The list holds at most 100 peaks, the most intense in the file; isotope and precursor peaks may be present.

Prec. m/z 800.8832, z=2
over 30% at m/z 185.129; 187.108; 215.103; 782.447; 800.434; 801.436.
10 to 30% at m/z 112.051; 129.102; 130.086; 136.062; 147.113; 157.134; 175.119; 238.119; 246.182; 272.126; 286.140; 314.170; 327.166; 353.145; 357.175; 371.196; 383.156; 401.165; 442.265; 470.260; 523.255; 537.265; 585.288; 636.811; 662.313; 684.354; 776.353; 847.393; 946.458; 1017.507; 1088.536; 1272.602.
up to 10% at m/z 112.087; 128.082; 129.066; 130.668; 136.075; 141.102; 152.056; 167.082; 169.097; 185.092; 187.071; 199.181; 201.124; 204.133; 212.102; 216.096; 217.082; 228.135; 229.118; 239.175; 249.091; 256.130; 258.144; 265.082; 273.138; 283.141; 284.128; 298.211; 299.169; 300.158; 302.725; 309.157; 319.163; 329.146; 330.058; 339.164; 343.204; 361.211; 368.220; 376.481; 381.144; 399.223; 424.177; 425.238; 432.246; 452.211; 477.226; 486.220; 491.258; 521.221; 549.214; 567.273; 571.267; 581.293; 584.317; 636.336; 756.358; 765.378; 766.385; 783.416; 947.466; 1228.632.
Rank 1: DVNPSAAVANGQNSEK
How sure: 0.99
Modified residues: none
Molecular formula: C64H105N21O27
Theoretical neutral mass: 1599.7489 Da
Precursor error: +1.9 ppm
Bond coverage: 10 of 15
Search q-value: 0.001
From protein: rRNA biogenesis protein RRP5 (let-716, Q18038)
Protein positions: 584-599
Precursor neutral mass: 1599.752 Da
Order taken from the database: D1-V2, P4-S5, G11-Q12, N13-E15
Matched peaks: 147.11 y1 +K; 477.23 y4 +NSE; 662.31 y6 +GQ; 776.35 y7 +N; 847.39 y8 +A; 946.46 y9 +V; 1017.51 y10 +A; 1088.54 y11 +A; 1272.60 y13 +PS; 636.81 y13++; 215.10 b2 +DV; 329.15 b3 +N; 129.10 y1-H2O; 130.09 y1-NH3; 258.14 y2-H2O; 187.11 a2; 238.12 internal-PSA-H2O; 256.13 internal-PSA; 327.17 internal-PSAA; 947.47 y9 M+1

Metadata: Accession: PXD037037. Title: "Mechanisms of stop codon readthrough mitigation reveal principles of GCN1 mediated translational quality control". The study covers Caenorhabditis elegans and Homo sapiens. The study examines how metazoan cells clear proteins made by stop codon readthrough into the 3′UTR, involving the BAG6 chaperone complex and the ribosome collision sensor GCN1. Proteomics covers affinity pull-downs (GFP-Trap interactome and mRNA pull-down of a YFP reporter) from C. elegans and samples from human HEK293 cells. Peptides were produced with trypsin as the protease. Data were collected with HCD fragmentation on Q Exactive HF.